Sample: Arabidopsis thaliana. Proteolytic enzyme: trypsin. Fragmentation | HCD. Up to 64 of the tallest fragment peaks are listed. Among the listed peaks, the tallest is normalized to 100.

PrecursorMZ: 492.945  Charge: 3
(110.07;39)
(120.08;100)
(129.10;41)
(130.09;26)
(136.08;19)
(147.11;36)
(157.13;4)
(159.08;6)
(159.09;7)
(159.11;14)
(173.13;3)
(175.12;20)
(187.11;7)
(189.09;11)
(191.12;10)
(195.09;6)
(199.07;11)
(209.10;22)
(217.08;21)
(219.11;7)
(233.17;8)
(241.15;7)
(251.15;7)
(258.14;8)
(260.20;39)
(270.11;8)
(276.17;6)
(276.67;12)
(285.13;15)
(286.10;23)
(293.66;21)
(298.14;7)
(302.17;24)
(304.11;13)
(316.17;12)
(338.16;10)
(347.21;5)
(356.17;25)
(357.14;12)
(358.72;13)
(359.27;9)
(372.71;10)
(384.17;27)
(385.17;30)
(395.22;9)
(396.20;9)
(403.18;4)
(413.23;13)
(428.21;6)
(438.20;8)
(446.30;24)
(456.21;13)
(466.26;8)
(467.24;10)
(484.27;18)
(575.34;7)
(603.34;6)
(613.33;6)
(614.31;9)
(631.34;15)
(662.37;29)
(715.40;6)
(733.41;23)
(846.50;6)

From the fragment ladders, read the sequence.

Since the precursor at m/z 492.945 has charge 3+, its neutral mass is 1475.813 Da.

y series from the C-terminal end, starting value H2O + H+ (19.018):
y1 147.11: +128.09 = K
y2 260.20: +113.09 = L/I
y3 359.27: +99.07 = V
y4 446.30: +87.03 = S
y5 575.34: +129.04 = E
y6 662.37: +87.03 = S
y7 733.41: +71.04 = A
y8 846.50: +113.09 = L/I
What is left from the last y ion to MH+: 630.32 = an unread stretch

We read the b series from the N-terminus, starting from a proton (1.007):
b2 276.17: +275.16 = possibly F + K
b3 413.23: +137.06 = H
b4 484.27: +71.04 = A
b5 631.34: +147.07 = F

Sequence with mass gaps: [gap 275.16]HAFLASESVLK. Read L as L or I.

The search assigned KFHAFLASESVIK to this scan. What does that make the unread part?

275.16 = KF (calculated 275.163)
Whole peptide: calculated 1475.814 Da, measured 1475.813.

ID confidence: very strong
Explained peaks: 147.11 (y1); 260.20 (y2); 359.27 (y3); 446.30 (y4); 575.34 (y5); 662.37 (y6); 733.41 (y7); 846.50 (y8); 276.17 (b2); 413.23 (b3); 484.27 (b4); 631.34 (b5); 316.17 (b5²⁺); 372.71 (b6²⁺); 129.10 (y1-H2O); 130.09 (y1-NH3); 715.40 (y7-H2O); 395.22 (b3-H2O); 396.20 (b3-NH3); 466.26 (b4-H2O); 467.24 (b4-NH3); 613.33 (b5-H2O); 614.31 (b5-NH3); 603.34 (a5); 159.08 (int(AS)); 159.11 (int(SV-CO)); 187.11 (int(SV)); 189.09 (int(SE-CO)); 191.12 (int(AF-CO)); 199.07 (int(SE-H2O)); 209.10 (int(HA)); 217.08 (int(SE)); 219.11 (int(AF)); 285.13 (int(FH)); 286.10 (int(SES-H2O)); 304.11 (int(SES)); 356.17 (int(FHA)); 403.18 (int(SESV)); 110.07 (imm H); 120.08 (imm F)